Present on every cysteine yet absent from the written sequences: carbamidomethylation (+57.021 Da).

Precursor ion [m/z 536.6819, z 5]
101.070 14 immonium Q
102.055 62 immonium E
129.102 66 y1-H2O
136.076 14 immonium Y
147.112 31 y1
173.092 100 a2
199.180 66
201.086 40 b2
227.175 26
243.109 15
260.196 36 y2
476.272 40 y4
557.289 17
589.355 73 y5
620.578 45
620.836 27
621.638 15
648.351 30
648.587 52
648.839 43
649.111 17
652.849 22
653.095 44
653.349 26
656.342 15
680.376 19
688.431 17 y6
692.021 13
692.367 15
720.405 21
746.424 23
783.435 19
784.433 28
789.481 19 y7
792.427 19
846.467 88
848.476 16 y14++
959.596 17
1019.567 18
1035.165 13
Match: AENQAKDVQKEYEKTQTVLSELK - very likely, 90%
Elemental formula: C115H191N31O42 | Calculated mass: 2678.3763 Da | Error: -1.2 ppm | Taxon: Homo sapiens

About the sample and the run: Taxon: Homo sapiens. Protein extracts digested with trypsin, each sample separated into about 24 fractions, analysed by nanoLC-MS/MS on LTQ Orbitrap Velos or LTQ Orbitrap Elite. Digestion of the proteins employed trypsin. Peptide fragmentation: HCD.